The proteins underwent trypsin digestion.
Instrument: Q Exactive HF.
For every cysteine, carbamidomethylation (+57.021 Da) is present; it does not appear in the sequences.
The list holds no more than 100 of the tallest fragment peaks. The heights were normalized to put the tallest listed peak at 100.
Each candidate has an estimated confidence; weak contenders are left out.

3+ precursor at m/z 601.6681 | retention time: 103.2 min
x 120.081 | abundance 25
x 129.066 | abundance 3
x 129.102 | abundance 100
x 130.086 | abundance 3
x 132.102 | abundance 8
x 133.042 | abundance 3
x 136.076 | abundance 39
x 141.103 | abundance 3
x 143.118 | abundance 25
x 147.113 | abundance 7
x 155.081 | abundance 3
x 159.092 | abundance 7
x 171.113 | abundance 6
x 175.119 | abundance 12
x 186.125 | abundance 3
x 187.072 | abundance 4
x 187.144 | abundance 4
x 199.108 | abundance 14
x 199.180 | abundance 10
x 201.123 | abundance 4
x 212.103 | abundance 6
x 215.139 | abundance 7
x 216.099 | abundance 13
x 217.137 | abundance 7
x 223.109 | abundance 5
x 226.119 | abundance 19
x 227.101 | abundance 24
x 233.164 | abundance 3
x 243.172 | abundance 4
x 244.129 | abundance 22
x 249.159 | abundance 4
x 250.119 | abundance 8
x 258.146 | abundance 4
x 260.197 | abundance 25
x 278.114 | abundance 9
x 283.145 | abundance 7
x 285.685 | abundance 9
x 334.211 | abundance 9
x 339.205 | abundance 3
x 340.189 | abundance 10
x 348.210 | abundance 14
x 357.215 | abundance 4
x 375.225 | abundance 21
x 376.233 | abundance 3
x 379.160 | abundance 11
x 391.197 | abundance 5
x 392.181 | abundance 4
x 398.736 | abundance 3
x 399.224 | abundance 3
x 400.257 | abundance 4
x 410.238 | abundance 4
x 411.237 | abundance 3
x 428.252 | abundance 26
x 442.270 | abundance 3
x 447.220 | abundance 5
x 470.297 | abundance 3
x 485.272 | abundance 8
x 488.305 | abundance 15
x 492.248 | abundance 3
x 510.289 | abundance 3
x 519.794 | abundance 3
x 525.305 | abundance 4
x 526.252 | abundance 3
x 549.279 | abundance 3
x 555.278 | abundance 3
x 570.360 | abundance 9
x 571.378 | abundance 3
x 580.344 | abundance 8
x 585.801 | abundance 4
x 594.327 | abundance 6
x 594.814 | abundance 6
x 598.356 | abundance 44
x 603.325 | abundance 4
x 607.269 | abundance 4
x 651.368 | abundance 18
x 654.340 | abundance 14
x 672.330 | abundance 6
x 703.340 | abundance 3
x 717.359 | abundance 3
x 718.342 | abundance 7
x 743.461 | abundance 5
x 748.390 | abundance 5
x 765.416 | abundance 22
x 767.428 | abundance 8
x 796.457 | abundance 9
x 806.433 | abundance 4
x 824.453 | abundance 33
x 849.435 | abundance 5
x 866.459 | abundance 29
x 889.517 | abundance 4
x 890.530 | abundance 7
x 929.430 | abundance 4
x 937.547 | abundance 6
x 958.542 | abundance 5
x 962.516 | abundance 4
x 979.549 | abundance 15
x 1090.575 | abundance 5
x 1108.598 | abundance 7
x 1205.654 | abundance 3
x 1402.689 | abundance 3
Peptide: not identified
Precursor neutral mass: 1801.982 Da